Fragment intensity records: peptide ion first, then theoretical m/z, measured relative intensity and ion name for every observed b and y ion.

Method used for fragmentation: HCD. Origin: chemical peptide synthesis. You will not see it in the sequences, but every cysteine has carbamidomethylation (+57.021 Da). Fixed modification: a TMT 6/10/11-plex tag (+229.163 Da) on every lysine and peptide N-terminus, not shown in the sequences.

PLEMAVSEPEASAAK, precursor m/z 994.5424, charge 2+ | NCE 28
902.514(100) = y7
771.427(70) = b5
569.350(65) = b3
870.496(57) = b6
1086.570(49) = b8
1118.589(49) = y9
376.276(46) = y1
700.390(46) = b4
447.313(32) = y2
440.307(27) = b2
957.528(27) = b7
605.382(24) = y4
676.419(24) = y5
518.350(19) = y3
1217.657(19) = y10
1288.695(19) = y11
1031.557(16) = y8
1419.735(16) = y12
1312.666(8) = b10
1548.778(8) = y13
1383.703(5) = b11
1612.809(5) = b14
805.462(3) = y6
1470.735(3) = b12
1541.772(3) = b13

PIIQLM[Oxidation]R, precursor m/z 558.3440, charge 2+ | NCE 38
175.119(100) = y1
681.450(98) = b4
553.391(83) = b3
440.307(72) = b2
794.534(48) = b5
676.381(4) = y5
327.223(3) = b1
563.297(3) = y4
941.569(3) = b6
322.154(2) = y2

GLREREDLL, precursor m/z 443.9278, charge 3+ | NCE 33
132.102(100) = y1
543.299(43) = b7^2
278.692(29) = b3^2
522.296(29) = y8^2
287.192(14) = b1

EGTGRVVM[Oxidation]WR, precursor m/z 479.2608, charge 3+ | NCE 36
365.706(100) = b5^2
175.119(83) = y1
464.774(64) = b7^2
517.282(43) = b3
538.292(35) = b8^2
361.198(34) = y2
574.303(28) = b4
359.213(24) = b1
415.240(24) = b6^2
416.234(24) = b2
508.234(16) = y3
706.370(16) = y5
539.285(14) = y9^2
631.332(10) = b9^2
460.250(3) = y7^2
304.155(2) = y4^2
928.541(2) = b7
1075.577(1) = b8

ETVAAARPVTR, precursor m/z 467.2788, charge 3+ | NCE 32
472.288(100) = y4
630.366(53) = b4
559.329(48) = b3
464.774(47) = b7^2
175.119(42) = y1
613.359(37) = b10^2
460.260(36) = b2
701.403(31) = b5
521.312(25) = y10^2
562.835(18) = b9^2
236.648(10) = y4^2
359.213(10) = b1
772.440(9) = b6
470.788(6) = y9^2
276.167(4) = y2
375.235(4) = y3
513.301(3) = b8^2
314.698(2) = y5^2
350.217(2) = y6^2
385.735(2) = y7^2
841.500(2) = y8
1025.594(2) = b8
421.254(1) = y8^2

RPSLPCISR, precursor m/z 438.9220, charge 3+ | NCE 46
175.119(100) = y1
632.318(86) = y5
535.266(60) = y4
342.224(41) = b4^2
285.682(36) = b3^2
375.235(29) = y3
262.151(28) = y2
193.639(22) = b1^2
390.750(21) = b5^2
929.487(20) = y8
386.271(18) = b1
470.765(13) = b6^2
683.440(9) = b4
832.435(9) = y7
316.663(8) = y5^2
570.356(8) = b3
745.403(5) = y6
483.324(3) = b2